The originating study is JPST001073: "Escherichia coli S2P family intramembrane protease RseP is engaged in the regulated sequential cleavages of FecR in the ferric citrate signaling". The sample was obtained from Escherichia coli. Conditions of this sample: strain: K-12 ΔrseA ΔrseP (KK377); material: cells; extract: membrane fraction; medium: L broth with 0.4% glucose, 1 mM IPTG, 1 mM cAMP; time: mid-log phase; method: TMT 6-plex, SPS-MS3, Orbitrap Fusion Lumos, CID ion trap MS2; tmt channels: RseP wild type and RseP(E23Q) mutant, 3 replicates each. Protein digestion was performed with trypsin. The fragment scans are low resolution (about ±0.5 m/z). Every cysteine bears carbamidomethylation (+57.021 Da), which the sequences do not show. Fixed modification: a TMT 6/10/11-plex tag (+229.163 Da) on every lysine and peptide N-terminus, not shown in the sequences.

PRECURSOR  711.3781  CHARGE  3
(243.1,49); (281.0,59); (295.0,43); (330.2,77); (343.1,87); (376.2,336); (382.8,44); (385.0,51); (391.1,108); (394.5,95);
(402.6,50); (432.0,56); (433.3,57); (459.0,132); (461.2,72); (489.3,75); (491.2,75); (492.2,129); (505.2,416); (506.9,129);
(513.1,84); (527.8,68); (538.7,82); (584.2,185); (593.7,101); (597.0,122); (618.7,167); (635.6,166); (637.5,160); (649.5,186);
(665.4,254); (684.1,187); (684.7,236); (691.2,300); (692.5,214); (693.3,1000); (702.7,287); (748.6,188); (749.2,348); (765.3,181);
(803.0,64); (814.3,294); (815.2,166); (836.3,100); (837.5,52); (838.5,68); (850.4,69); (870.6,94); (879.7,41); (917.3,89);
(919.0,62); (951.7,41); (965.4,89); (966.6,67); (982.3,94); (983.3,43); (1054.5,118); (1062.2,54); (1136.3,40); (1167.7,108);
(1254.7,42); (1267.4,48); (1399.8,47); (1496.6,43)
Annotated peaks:
- 376.2: y(1)
- 505.2: y(2)
- 765.3: y(4)
- 836.3: y(5)
- 965.4: y(6)
- 343.1: b(1)
- 492.2: b(7)++
- 1054.5: b(8)
- 527.8: b(8)++
- 1167.7: b(9)
- 584.2: b(9)++
- 684.7: b(11)++
- 1496.6: b(12)
- 749.2: b(12)++
- 814.3: b(13)++
- 837.5: y(5) isotope
Hits:
  LPDAVEEAIEAEMEK | almost certain
Modifications: only the fixed ones
Chemical formula: C87[13C]8H156N18[15N]2O32S
Explained intensity: 33%
Bonds covered: 9 of 14
Protein: Phosphoglucosamine mutase (glmM, Q8X9L2)
Observed mass: 2131.112 Da
Order not shown by the fragments: P2-E7